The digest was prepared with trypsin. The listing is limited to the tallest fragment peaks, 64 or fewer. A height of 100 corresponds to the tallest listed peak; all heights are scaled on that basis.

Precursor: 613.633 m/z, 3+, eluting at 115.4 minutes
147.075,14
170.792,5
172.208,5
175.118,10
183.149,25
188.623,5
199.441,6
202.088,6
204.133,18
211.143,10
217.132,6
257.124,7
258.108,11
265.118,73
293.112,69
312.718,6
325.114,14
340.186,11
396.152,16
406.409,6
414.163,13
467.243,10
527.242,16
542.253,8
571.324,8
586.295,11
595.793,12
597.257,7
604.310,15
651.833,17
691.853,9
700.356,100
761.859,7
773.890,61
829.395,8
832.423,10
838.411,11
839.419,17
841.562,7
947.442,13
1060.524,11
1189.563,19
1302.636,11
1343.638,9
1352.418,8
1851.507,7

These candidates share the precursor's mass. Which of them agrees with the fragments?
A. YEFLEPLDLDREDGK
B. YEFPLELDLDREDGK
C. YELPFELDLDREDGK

Answer: B

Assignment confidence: near certain, 99%
Peak labels: internal PL-CO at 183.15 | y2 at 204.13 | internal PL at 211.14 | a2 at 265.12 | b2 at 293.11 | internal PLE at 340.19 | y5-H2O at 586.30 | y5 at 604.31 | y11^2+ at 651.83 | y12-NH3^2+ at 691.85 | y12^2+ at 700.36 | y13^2+ at 773.89 | y14-H2O^2+ at 829.40 | y7 at 832.42 | y14^2+ at 838.41 | y8 at 947.44 | y9 at 1060.52 | y10 at 1189.56 | y11 at 1302.64